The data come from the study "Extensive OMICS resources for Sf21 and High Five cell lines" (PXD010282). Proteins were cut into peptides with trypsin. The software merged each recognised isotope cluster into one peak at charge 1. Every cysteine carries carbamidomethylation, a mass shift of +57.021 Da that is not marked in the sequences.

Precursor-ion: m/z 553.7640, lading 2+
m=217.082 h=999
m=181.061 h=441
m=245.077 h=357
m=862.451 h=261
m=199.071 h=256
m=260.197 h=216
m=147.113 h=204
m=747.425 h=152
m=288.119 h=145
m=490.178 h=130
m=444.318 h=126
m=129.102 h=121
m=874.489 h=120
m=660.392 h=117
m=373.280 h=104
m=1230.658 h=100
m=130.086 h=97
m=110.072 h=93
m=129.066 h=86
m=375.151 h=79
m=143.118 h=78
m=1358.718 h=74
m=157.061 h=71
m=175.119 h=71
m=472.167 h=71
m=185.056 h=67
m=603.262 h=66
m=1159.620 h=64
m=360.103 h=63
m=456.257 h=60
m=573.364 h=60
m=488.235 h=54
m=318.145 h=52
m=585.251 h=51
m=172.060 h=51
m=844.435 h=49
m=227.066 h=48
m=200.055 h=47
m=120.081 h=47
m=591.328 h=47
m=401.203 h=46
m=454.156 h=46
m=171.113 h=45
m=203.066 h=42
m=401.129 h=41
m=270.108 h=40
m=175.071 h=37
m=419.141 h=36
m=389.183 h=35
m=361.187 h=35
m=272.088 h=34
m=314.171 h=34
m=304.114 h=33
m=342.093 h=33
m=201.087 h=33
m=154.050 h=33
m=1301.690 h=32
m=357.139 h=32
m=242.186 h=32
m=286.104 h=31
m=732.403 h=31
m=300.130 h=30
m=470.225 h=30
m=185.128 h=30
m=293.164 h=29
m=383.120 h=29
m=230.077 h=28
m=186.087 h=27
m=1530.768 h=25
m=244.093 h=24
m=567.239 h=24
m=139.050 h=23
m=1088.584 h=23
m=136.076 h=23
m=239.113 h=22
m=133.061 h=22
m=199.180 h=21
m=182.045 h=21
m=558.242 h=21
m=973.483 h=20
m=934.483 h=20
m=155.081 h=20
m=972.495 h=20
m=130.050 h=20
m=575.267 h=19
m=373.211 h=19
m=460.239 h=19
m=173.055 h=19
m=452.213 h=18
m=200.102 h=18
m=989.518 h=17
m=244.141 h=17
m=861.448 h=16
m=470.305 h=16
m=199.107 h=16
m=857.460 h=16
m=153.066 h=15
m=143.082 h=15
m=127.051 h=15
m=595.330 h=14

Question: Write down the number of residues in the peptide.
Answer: Residues: 10.

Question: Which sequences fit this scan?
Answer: DEDSSEALLK (99%)

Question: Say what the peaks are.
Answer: 129.10 = y(1)-H2O, 130.09 = y(1)-NH3, 147.11 = y(1), 157.06 = int(SS-H2O), 175.07 = int(SS), 185.06 = int(DS-H2O), 185.13 = int(AL), 201.09 = int(EA), 203.07 = int(DS), 217.08 = a(2), 227.07 = b(2)-H2O, 242.19 = y(2)-H2O, 245.08 = b(2), 260.20 = y(2), 270.11 = int(SEA-H2O), 286.10 = int(SSE-H2O), 288.12 = int(SEA), 304.11 = int(SSE), 314.17 = int(EAL), 342.09 = b(3)-H2O, 360.10 = b(3), 373.28 = y(3), 375.15 = int(SSEA), 401.20 = int(SEAL), 419.14 = int(EDSS), 444.32 = y(4), 573.36 = y(5), 660.39 = y(6), 747.43 = y(7), 844.44 = y(8)-H2O, 862.45 = y(8), 973.48 = y(9)-H2O

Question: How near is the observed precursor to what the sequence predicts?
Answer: -0.4 ppm, based on a calculated m/z of 553.7642.

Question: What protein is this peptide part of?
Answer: Spectrin alpha chain isoform X1 (LOC118262349, A0A9R0DVP7, Spodoptera frugiperda), residues 925 to 934 (other genes whose proteins hold it: 1).

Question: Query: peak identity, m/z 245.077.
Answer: The identity of the m/z 245.077 peak is b(2): the first 2 residues (DE), charge 1+.

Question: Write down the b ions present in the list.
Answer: b2 and b3.